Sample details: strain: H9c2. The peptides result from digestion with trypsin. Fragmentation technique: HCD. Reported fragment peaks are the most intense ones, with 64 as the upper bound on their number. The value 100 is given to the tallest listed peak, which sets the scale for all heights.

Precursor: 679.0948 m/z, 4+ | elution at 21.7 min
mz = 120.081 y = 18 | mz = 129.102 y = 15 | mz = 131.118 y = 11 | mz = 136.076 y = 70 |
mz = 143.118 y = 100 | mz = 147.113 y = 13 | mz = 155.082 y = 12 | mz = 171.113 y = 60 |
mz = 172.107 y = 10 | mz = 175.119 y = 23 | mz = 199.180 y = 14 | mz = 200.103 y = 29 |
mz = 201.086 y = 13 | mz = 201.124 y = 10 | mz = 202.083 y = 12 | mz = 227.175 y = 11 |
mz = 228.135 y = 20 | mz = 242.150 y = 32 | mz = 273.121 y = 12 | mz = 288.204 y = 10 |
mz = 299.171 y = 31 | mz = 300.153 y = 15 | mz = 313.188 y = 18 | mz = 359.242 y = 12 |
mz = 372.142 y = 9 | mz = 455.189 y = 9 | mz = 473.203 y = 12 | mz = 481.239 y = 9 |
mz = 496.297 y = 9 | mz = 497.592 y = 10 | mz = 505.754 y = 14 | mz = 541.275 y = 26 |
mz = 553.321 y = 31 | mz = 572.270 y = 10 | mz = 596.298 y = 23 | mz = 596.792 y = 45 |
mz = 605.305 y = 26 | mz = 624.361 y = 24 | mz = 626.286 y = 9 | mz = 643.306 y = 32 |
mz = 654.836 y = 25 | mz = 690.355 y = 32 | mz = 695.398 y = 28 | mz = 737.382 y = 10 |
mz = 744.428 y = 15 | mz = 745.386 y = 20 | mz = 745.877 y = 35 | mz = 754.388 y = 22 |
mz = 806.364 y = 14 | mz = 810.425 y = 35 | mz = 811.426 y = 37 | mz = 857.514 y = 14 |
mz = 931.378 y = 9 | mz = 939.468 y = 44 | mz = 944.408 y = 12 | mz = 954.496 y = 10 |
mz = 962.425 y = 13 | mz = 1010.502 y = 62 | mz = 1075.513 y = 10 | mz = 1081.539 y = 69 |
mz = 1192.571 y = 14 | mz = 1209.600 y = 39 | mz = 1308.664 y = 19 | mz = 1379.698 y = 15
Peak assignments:
y1 175.119
y2 288.204
y3 359.242
y4 496.297
y5 553.321
y6 624.361
y7 695.398
y8 810.425
y9 939.468
y10 1010.502
y10^2+ 505.754
y11 1081.539
y11^2+ 541.275
y12 1209.600
y12^2+ 605.305
y13 1308.664
y13^2+ 654.836
y14 1379.698
y14^2+ 690.355
y15^2+ 754.388
y19^2+ 954.496
b2 171.113
b3 300.153
b6 572.270
b7 643.306
b8 806.364
y12-NH3 1192.571
y12-H2O^2+ 596.298
y12-NH3^2+ 596.792
y15-H2O^2+ 745.386
y15-NH3^2+ 745.877
b7-NH3 626.286
b10-H2O 962.425
b11-H2O 1075.513
a2 143.118
internal QA-CO 172.107
internal IL-CO 199.180
internal QA 200.103
internal EA 201.086
internal SI 201.124
internal SN 202.083
internal IL 227.175
internal VQ 228.135
internal LQ 242.150
internal ASN 273.121
internal QAV 299.171
internal LQA 313.188
Imm-Y 136.076
Plausible peptides:
#1 AVEASNAYSSILQAVQAAEDAAGHALR (0.99)
PTMs: none
Calculated monoisotopic mass: 2712.3467 Da
Precursor neutral mass: 2712.350 Da
Residues whose order the peaks leave open: A1-V2, A4-N6, S9-L12